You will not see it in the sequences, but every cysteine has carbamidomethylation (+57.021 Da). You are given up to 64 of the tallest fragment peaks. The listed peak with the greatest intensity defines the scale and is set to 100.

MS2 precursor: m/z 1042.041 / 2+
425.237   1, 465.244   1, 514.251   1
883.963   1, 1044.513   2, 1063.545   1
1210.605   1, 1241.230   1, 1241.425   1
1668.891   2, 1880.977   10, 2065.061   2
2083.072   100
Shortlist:
#1 TTPDVIFVFGFRTHFGGGK | 90%
Modified residues: none
Elemental formula: C99H143N25O25
Monoisotopic mass: 2082.0687 Da
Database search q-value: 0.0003
Protein match: Small ribosomal subunit protein eS24 (Rps24, P62849)
Order not fixed by the main ion series: P3-D4, I6-V8, G10-H14, F15-K19
Ion assignments: y5 (465.244) | b5 (514.251) | y16-NH3²⁺ (883.963) | y10 (1063.545) | y11 (1210.605) | y15 (1668.891) | y17 (1880.977) | prec (2083.072)

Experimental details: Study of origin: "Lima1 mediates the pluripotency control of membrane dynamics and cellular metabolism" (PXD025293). Biological source: Mus musculus. The sample: treatment: proximity-dependent biotinylation of Lima1 interactors; extract: anti-biotin antibody enrichment of biotinylated peptides. The digestion used trypsin. Which instrument? timsTOF Pro. Note that fragments of known charge are reported as if singly charged.